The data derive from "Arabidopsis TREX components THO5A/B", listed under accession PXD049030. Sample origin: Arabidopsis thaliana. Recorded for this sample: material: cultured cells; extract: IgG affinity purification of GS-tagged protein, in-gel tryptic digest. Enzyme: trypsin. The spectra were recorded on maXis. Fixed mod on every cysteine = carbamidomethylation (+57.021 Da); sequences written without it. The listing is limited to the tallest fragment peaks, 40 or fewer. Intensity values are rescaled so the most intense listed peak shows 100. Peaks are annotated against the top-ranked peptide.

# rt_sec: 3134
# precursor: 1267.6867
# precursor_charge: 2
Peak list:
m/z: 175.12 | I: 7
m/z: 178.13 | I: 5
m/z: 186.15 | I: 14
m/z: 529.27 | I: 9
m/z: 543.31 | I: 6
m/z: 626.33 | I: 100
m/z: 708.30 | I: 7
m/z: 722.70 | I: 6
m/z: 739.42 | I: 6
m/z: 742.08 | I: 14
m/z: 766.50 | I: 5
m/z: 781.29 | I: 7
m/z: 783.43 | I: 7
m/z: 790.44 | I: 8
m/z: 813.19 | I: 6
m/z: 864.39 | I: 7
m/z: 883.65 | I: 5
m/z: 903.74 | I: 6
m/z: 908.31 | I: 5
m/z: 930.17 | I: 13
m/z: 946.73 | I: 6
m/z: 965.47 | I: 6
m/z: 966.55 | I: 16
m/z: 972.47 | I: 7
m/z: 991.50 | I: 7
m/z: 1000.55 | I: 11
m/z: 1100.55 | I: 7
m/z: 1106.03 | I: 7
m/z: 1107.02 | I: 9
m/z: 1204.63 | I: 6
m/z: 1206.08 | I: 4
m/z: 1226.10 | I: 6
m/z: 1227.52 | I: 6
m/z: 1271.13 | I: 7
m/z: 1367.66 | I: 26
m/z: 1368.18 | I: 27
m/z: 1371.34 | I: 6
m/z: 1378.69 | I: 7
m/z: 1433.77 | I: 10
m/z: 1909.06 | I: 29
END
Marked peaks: 175.12 y1 | 529.27 y4 | 626.33 y5 | 739.42 y6 | 966.55 y8 | 1433.77 y12 | 1000.55 b9 | 1909.06 b17
Potential peptides:
1) ALLQQVM(ox)SLTPEQINLLPPEQR, 0.90
Chemical formula: C111H188N30O35S
Error: +0.6 ppm
Matched intensity: 42%
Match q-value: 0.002
Measured neutral mass: 2533.359 Da